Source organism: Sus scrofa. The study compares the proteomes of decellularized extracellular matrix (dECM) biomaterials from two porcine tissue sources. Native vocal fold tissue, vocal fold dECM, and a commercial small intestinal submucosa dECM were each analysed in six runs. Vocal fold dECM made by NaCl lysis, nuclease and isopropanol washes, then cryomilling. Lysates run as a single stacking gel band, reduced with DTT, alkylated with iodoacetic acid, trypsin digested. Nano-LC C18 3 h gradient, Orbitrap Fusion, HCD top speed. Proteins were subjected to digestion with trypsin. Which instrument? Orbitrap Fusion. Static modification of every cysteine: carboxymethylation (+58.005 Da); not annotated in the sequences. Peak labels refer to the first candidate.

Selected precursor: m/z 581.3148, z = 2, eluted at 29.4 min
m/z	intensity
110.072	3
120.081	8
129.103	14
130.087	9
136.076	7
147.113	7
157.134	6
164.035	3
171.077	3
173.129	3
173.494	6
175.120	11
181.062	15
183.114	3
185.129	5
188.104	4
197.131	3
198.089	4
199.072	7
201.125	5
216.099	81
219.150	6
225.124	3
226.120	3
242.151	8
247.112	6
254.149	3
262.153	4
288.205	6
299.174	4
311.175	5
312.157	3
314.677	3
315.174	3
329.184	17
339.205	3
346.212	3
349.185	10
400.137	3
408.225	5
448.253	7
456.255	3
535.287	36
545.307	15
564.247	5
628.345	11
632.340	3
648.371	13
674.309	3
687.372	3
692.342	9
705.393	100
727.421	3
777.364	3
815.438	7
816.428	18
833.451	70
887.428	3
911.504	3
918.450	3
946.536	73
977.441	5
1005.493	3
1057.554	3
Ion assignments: y1 +R at 175.120, y2 +S at 262.153, y3 +S at 349.185, y4 +V at 448.253, y5 +S at 535.287, y6 +L at 648.371, y7 +G at 705.393, y8 +Q at 833.451, y9 +L at 946.536, b2 +SQ at 216.099, b3 +L at 329.184, y8-H2O at 815.438, y8-NH3 at 816.428, y8-H2O++ at 408.225, b2-H2O at 198.089, b2-NH3 at 199.072, b3-H2O at 311.175, b3-NH3 at 312.157, a2 at 188.104, internal LS-CO at 173.129, internal LS-H2O at 183.114, internal LS at 201.125, internal QL at 242.151, internal LQG at 299.174
What it could be:
#1 SQLQGLSVSSR (99%)
Elemental formula: C47H84N16O18 | Calculated mass: 1160.6149 Da | Mass error: +0.1 ppm | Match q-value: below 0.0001 | Precursor neutral mass: 1160.615 Da | Residues the ladder does not order: S1-Q2